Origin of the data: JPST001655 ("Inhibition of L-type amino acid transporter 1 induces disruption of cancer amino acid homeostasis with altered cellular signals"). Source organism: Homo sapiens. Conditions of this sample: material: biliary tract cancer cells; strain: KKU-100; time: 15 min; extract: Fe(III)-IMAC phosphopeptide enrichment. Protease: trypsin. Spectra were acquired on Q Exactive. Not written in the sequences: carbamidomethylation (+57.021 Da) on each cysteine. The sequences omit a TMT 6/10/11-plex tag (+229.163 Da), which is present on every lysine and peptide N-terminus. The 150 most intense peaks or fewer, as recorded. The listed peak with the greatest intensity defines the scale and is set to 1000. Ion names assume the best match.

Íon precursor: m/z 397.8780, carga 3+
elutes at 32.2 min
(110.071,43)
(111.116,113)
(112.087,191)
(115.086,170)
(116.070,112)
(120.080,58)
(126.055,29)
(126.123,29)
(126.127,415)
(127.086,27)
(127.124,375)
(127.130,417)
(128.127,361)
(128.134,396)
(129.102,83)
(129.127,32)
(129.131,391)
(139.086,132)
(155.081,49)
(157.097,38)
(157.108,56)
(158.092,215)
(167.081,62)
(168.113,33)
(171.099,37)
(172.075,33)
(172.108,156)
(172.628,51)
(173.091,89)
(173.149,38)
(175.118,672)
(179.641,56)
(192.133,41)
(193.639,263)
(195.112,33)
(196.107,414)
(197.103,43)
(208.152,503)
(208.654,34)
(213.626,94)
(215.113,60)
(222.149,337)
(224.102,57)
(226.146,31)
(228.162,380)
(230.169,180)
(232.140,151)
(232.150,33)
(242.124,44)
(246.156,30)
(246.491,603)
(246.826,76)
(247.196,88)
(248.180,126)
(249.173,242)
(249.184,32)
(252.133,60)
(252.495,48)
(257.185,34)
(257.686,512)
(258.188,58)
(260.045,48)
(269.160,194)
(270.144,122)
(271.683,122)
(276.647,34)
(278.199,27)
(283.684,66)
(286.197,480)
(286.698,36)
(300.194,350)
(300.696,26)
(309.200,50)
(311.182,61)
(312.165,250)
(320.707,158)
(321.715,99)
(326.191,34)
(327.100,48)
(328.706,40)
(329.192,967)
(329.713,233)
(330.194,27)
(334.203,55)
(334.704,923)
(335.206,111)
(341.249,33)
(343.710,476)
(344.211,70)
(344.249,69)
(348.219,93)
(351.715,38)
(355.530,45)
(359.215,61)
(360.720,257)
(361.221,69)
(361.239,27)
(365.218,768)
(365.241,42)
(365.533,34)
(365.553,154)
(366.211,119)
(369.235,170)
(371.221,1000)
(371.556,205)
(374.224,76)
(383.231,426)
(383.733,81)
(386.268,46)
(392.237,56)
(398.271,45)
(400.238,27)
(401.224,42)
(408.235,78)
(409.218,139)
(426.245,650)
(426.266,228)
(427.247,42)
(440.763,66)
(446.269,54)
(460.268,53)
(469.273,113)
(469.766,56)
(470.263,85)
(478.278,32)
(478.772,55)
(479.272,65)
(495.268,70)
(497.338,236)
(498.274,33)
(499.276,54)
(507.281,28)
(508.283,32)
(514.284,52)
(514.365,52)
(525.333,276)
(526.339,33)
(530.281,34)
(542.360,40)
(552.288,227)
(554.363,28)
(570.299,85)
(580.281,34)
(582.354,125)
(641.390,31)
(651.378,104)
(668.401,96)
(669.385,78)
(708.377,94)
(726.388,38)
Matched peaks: 112.087 -> imm R-NH3, 126.123 -> tag reporter, 126.127 -> tag reporter, 127.086 -> int. PG-CO, 127.124 -> tag reporter, 127.130 -> tag reporter, 128.127 -> tag reporter, 128.134 -> tag reporter, 129.102 -> int. GV-CO, 129.127 -> tag reporter, 129.131 -> tag reporter, 155.081 -> int. PG, 157.097 -> int. GV, 157.108 -> y1-H2O, 158.092 -> y1-NH3, 175.118 -> y1, 193.639 -> b1++, 195.112 -> int. PP, 213.626 -> y4++, 215.113 -> y2-NH3, 222.149 -> b2++, 230.169 -> intact tag, 232.140 -> y2, 252.133 -> int. PPG, 271.683 -> b3++, 276.647 -> y6-H3PO4++, 300.194 -> b4++, 300.696 -> b4++ iso1, 311.182 -> y3-H2O, 312.165 -> y3-NH3, 329.192 -> y3, 330.194 -> y3 iso1, 334.704 -> b5-H3PO4++, 335.206 -> b5-H3PO4++ iso1, 365.218 -> precursor-H3PO4+++, 365.553 -> precursor-H3PO4+++ iso1, 383.231 -> b6-H3PO4++, 383.733 -> b6-H3PO4++ iso1, 386.268 -> b1, 408.235 -> y4-H2O, 409.218 -> y4-NH3, 426.245 -> y4, 426.266 -> b2-NH3, 427.247 -> y4 iso1, 460.268 -> b8-H3PO4++, 495.268 -> y5-H3PO4, 514.365 -> a3, 525.333 -> b3-NH3, 526.339 -> b3-NH3 iso1, 542.360 -> b3, 552.288 -> y6-H3PO4, 582.354 -> b4-NH3, 668.401 -> b5-H3PO4, 708.377 -> y8-H3PO4
Peptide candidates: {"RGVGS[Phospho]PPGR": "99%"}
Modifications: phosphorylation on S5; Elemental formula: C44[13C]4H84N16[15N]O16P; Calculated monoisotopic mass: 1190.6124 Da; Backbone bonds with an ion: 8 of 8; Protein match: Histone-lysine N-methyltransferase NSD2 (NSD2, O96028); Position in protein: 433-441; Measured neutral mass: 1190.612 Da